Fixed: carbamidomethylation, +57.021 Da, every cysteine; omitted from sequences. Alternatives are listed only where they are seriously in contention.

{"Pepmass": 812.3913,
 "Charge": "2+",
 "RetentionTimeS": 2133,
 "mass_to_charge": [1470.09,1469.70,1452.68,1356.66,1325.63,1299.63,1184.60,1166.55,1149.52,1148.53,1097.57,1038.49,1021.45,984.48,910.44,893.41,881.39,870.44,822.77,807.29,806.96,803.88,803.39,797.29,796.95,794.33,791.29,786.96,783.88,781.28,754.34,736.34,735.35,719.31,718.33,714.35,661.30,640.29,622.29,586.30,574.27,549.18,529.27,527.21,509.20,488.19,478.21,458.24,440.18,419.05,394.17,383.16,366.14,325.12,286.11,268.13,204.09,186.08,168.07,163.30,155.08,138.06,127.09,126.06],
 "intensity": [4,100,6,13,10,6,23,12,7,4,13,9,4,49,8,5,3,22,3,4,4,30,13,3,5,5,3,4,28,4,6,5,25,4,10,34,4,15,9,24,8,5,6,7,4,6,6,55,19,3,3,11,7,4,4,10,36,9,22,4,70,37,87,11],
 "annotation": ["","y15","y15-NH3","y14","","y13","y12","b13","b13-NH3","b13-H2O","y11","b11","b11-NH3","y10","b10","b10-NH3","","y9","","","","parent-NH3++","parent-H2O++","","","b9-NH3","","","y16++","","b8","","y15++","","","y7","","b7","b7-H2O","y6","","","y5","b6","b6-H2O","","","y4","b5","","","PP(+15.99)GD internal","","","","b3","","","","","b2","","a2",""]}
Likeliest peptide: GPP(+15.99)GDSINGVQGAP(+15.99)GP(+15.99)R
Estimated confidence: 0.75
Competing matches: other 0.25

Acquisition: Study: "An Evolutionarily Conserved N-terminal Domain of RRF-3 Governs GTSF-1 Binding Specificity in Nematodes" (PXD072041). The study covers Caenorhabditis briggsae and Pristionchus pacificus. Conditions of this sample: material: whole animals (gravid adults); genotype: wild type; treatment: IgG control (rabbit IgG); time: adult; extract: immunoprecipitation. Protein digestion was performed with trypsin. MS/MS on Q Exactive Plus, fragmentation by HCD.